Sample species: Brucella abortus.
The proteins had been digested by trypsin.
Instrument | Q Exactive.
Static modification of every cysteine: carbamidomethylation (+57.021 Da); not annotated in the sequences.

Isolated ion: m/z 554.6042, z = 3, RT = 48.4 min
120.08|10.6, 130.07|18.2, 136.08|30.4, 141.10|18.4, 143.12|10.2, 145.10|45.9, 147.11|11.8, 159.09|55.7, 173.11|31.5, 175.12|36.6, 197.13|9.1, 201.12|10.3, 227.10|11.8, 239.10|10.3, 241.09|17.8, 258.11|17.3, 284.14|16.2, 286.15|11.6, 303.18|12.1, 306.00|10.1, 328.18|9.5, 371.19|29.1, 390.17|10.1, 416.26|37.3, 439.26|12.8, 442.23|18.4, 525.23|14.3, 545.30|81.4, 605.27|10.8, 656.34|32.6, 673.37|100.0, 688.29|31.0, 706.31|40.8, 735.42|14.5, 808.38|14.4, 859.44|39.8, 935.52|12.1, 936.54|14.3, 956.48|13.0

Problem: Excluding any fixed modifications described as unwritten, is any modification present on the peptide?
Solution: The answer is no.

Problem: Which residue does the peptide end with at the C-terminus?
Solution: Arginine [R].

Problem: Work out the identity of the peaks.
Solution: 175.12 y1 +R | 303.18 y2 +Q | 416.26 y3 +I | 545.30 y4 +E | 673.37 y5 +Q | 859.44 y6 +W | 390.17 b3 +YPE | 706.31 b6 +SQT | 286.15 y2-17 | 656.34 y5-17 | 328.18 y5-18(2+) | 688.29 b6-18 | 227.10 int. PE | 258.11 int. QE | 284.14 int. PW | 371.19 int. QEI | 136.08 imm Y | 159.09 imm W

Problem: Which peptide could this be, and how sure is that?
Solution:
#1 YPESQTPWQEIQR: firm, 99%